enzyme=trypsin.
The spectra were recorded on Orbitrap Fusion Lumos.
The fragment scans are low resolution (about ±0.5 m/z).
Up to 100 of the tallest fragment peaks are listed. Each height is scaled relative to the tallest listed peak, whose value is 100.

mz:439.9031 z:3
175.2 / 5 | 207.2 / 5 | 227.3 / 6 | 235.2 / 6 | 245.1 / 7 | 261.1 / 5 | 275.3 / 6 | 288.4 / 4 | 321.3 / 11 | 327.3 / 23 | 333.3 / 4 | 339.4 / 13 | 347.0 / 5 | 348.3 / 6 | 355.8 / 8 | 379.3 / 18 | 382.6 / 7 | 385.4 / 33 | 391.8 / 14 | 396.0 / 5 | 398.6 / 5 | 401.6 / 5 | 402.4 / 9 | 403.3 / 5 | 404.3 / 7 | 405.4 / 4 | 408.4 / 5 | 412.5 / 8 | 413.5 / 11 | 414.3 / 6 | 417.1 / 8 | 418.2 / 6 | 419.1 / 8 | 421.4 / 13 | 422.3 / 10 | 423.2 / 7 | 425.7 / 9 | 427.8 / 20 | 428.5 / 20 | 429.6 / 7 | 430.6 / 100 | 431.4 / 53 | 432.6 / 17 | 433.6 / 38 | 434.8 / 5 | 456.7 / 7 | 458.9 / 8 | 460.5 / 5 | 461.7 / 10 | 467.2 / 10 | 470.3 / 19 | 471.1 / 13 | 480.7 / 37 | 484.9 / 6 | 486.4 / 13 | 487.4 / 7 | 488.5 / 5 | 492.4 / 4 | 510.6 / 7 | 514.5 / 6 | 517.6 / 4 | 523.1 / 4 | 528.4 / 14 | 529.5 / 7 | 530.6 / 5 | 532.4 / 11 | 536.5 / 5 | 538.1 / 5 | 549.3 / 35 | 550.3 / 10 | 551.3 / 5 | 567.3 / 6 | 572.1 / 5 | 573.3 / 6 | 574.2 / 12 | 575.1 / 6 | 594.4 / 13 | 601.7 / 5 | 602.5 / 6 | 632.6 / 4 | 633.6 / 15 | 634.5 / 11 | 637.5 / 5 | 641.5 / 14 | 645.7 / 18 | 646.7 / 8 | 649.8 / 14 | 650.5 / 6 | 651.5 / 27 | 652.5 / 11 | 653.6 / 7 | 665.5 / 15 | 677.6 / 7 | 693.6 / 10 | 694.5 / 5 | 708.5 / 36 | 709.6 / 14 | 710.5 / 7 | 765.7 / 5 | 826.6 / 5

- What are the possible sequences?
  REELLQGLGM[Oxidation]R (prob. 95%)

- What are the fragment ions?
  175.2 = y1 +R | 379.3 = y3 +GM[Oxidation] | 492.4 = y4 +L | 549.3 = y5 +G | 677.6 = y6 +Q | 339.4 = y6++ | 528.4 = b4 | 641.5 = b5 +L | 321.3 = b5++ | 385.4 = b6++ +Q | 826.6 = b7 +G | 470.3 = b8++ +L | 550.3 = y5 iso1

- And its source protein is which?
  Auxin transport protein BIG (BIG1-1, D8QVR5), residues 4226 to 4236; number of other genes with the same peptide: 3.

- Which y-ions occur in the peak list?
  y1, y3, y4, y5 and y6.

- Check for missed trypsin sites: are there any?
  Missed after R1; count 1.

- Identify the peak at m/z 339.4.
  The signal at m/z 339.4 corresponds to y6++, namely the last 6 residues (QGLGMR), charge 2+.